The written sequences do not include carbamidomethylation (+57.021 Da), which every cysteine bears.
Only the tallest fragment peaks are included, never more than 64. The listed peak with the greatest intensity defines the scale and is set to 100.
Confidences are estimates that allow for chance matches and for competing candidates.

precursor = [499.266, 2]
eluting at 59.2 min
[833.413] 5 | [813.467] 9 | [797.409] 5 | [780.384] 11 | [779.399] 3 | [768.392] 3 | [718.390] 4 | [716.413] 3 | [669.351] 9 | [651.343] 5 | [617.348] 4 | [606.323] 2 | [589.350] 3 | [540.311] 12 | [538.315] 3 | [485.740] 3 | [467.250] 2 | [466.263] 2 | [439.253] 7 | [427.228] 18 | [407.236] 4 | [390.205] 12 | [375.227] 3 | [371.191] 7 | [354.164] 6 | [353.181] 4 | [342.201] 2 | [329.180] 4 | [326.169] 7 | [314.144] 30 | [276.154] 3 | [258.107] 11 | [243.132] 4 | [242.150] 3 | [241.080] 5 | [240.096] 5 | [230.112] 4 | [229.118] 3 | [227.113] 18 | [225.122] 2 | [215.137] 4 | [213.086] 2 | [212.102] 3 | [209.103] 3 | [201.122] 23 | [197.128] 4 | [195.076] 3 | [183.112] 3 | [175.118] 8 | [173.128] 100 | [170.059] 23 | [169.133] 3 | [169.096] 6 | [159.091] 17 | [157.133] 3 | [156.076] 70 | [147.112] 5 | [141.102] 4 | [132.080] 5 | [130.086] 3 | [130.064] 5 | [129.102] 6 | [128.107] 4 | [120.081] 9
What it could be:
  SLQELLSAH (0.99)
Elemental formula: C43H72N12O15
Calculated mass: 996.5240 Da
Matched intensity: 65%
Species: Mus musculus
Precursor neutral mass: 996.517 Da
Specificity: one end was not made by the enzyme
Residues whose order the peaks leave open: S1-L2
Explained peaks: 173.13 (a(2)) | 156.08 (y(1)) | 314.14 (y(3)) | 201.12 (b(2)) | 427.23 (y(4)) | 227.11 (y(2)) | 540.31 (y(5)) | 390.21 (y(7)-H2O²⁺) | 258.11 (internal QE) | 780.38 (y(7)-NH3) | 669.35 (y(6)) | 371.19 (internal LQE) | 240.10 (internal QE-H2O) | 651.34 (y(6)-H2O) | 797.41 (y(7)) | 243.13 (internal EL) | 215.14 (internal EL-CO) | 329.18 (b(3)) | 353.18 (internal LQE-H2O) | 230.11 (internal QE-CO) | 183.11 (b(2)-H2O) | 209.10 (y(2)-H2O) | 779.40 (y(7)-H2O) | 242.15 (internal LQ) | 225.12 (internal EL-H2O)

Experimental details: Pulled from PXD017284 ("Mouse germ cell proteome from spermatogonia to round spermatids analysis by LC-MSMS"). The sample was taken from Mus musculus. Conditions of this sample: material: male germ cells; fraction: fraction 1. enzyme=trypsin. MS instrument: Q Exactive HF | fragmentation: HCD.